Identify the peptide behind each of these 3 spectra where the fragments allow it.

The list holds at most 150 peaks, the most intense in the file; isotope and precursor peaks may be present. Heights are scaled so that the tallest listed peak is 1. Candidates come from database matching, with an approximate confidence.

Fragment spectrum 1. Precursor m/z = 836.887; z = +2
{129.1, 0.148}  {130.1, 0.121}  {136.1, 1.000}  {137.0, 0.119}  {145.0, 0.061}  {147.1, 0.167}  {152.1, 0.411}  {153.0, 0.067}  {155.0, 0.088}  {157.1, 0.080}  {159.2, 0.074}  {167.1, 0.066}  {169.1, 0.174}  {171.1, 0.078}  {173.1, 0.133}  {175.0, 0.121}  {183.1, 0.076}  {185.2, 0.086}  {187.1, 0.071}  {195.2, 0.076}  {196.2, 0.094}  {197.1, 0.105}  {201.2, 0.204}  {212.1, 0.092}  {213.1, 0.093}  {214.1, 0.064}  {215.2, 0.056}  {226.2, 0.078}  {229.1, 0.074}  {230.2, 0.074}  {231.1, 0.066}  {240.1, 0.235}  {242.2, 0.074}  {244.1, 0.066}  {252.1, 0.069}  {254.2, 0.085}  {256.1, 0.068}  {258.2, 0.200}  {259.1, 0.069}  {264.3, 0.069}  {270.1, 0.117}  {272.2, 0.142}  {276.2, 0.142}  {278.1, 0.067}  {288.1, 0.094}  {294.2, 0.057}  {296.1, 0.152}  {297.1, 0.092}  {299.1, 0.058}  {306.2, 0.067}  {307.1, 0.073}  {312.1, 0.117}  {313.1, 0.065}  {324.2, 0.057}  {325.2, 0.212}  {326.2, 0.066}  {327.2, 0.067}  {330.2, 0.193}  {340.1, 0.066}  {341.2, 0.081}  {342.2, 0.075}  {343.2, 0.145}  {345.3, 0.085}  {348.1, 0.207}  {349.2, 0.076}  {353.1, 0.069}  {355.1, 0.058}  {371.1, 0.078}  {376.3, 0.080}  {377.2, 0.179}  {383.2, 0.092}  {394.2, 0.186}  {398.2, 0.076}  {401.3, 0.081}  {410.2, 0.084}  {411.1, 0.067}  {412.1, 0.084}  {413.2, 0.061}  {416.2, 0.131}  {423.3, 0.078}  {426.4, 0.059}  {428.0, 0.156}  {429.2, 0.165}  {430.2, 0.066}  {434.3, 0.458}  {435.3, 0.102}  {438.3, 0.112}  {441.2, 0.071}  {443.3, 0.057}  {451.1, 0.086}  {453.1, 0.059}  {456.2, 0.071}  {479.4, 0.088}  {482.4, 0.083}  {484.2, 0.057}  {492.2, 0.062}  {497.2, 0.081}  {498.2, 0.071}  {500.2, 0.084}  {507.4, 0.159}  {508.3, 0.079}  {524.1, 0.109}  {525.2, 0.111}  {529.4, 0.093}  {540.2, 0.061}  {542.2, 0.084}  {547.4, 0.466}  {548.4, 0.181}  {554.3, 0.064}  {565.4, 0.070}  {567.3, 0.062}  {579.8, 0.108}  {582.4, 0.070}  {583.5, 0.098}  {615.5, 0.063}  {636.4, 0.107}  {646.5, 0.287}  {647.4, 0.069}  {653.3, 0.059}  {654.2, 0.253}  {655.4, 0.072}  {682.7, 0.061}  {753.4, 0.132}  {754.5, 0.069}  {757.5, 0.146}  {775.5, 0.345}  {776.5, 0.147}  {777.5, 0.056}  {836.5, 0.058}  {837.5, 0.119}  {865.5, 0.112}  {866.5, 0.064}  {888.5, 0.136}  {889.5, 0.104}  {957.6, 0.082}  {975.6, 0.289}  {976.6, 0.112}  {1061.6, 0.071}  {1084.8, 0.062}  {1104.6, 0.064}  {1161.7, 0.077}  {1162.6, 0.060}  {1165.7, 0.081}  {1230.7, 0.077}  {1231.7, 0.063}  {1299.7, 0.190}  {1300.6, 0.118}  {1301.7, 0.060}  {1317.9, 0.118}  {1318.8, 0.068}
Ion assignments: y1 at 147.1; y2 at 276.2; y3 at 377.2; y4 at 434.3; y5 at 547.4; y6 at 646.5; y7 at 775.5; y8 at 888.5; y9 at 975.6; y10 at 1104.6; y11 at 1161.7; y1-H2O at 129.1; y2-H2O at 258.2; y5-H2O at 529.4; y7-H2O at 757.5; y9-H2O at 957.6; y12-H2O at 1230.7; b3-H3PO4 at 240.1; b4-H3PO4 at 327.2; b14-H3PO4 at 1299.7; a2 at 197.1; a5 at 484.2; y4 iso1 at 435.3; y5 iso1 at 548.4; y6 iso1 at 647.4; y7 iso1 at 776.5; y9 iso1 at 976.6; y11 iso1 at 1162.6; b14-H3PO4 iso1 at 1300.6
Call: GS[Phospho]ISSGESIEVLGTEK (moderate) or GSISS[Phospho]GESIEVLGTEK (very weak) or GSIS[Phospho]SGESIEVLGTEK (very weak)

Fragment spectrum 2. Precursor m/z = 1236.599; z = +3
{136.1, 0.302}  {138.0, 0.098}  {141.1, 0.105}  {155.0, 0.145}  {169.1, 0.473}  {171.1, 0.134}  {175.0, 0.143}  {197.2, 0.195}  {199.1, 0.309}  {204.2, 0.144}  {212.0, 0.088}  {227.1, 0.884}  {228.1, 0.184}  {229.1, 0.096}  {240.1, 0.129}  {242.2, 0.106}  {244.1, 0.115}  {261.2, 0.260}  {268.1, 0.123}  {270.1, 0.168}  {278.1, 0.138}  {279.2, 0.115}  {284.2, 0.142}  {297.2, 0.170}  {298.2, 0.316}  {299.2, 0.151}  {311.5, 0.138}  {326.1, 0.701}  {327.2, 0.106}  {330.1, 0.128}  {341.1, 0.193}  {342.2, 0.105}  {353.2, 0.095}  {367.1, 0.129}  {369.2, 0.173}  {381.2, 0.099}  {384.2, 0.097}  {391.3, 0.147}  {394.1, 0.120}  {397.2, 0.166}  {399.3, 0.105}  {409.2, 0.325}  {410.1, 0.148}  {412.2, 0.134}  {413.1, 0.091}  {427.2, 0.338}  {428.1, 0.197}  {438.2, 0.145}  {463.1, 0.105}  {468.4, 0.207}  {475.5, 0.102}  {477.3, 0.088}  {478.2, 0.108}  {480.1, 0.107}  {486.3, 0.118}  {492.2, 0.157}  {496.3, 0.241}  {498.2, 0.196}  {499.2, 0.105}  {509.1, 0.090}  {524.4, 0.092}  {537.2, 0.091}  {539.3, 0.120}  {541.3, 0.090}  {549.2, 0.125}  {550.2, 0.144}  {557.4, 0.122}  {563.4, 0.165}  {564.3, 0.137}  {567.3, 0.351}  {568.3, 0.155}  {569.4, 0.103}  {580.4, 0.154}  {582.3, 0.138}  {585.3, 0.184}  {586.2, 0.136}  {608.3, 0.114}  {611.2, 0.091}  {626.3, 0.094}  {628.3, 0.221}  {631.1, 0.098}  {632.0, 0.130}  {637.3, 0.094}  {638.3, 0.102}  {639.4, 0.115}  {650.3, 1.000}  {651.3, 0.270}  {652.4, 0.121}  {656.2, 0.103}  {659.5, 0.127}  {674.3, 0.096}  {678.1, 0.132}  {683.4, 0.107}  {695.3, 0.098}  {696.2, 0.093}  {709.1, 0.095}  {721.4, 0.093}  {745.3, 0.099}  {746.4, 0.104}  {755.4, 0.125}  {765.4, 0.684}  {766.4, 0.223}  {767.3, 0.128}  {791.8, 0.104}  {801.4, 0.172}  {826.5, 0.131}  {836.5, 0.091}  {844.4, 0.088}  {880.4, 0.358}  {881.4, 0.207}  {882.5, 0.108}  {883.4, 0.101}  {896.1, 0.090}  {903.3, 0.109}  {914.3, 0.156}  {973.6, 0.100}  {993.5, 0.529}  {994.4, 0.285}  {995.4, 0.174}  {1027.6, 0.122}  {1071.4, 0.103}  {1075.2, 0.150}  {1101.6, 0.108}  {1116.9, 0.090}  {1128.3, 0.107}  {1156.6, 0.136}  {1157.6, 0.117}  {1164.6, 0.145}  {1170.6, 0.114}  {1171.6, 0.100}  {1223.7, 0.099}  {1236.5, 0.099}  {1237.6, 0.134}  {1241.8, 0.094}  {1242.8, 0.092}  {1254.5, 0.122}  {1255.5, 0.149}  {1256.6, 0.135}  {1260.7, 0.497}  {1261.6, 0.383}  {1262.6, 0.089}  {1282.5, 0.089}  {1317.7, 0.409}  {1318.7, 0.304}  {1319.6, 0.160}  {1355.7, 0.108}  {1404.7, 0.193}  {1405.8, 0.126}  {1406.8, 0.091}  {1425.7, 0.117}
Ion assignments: y2 at 278.1; y3 at 391.3; y6 at 650.3; y7 at 765.4; y8 at 880.4; y9 at 993.5; y12 at 1260.7; y13 at 1317.7; y14 at 1404.7; b4 at 369.2; b13 at 1254.5; b8-H2O at 683.4; b16-H3PO4 at 1425.7; b7-H2O or y11++ at 582.3; y6 iso1 at 651.3; y7 iso1 at 766.4; y8 iso1 at 881.4; y12 iso1 at 1261.6; y13 iso1 at 1318.7; y14 iso1 at 1405.8
Call: LASPSGSTS[Phospho]SGLEVVAPEVTSAPVSGPGILDDSATICR (very weak) or LAS[Phospho]PSGSTSSGLEVVAPEVTSAPVSGPGILDDSATICR (very weak) or LASPSGS[Phospho]TSSGLEVVAPEVTSAPVSGPGILDDSATICR (very weak) or LASPSGST[Phospho]SSGLEVVAPEVTSAPVSGPGILDDSATICR (very weak)

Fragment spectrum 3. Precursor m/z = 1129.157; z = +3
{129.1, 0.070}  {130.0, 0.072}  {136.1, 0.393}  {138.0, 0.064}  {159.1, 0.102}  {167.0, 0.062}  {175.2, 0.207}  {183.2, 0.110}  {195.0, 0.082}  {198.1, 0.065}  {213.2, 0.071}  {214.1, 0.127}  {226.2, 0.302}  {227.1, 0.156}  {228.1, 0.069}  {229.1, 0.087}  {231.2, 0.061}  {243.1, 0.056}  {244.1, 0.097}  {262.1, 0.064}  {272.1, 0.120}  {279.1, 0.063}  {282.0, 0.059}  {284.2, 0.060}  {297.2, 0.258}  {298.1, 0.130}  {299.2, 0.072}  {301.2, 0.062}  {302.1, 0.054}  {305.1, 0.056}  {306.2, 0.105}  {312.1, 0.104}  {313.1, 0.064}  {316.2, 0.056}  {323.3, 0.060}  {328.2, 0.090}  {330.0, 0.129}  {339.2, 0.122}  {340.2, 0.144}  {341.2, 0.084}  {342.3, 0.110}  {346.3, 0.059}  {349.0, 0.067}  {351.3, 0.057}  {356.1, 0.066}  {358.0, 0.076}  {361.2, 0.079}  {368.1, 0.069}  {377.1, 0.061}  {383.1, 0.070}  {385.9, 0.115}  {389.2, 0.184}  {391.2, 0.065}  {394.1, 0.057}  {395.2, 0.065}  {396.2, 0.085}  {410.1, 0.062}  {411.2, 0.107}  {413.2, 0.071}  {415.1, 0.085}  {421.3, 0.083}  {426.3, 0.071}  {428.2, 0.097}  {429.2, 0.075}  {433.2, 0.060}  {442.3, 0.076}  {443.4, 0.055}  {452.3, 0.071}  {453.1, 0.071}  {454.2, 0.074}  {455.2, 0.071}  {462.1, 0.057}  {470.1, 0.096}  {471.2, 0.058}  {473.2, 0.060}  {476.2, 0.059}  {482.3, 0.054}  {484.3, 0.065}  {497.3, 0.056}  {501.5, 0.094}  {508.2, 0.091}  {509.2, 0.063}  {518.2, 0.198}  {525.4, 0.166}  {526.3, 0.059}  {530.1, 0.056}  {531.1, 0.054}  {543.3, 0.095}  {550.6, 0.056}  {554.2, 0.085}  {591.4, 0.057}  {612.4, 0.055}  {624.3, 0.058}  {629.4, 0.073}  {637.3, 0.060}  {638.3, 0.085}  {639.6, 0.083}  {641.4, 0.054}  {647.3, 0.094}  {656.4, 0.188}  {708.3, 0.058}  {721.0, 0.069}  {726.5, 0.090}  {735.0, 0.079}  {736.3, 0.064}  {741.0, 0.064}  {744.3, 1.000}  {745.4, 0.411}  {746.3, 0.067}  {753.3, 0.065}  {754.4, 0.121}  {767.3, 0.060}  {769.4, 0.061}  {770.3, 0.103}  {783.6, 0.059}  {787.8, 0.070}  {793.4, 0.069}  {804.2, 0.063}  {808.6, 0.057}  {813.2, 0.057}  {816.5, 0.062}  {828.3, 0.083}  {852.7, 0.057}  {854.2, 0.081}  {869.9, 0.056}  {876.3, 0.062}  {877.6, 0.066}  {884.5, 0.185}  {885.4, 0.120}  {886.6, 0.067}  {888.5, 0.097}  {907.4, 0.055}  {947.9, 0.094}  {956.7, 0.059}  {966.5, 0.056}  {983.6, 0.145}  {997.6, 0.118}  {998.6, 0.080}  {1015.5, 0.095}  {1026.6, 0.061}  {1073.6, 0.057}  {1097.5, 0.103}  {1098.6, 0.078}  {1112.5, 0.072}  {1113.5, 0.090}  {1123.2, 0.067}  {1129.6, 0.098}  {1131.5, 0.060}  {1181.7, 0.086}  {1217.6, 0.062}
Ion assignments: none made
Call: no confident match

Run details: The sample comes from Mus musculus. The instrument in this experiment was Orbitrap Fusion Lumos. Expect fragment mass errors of up to 0.5 m/z.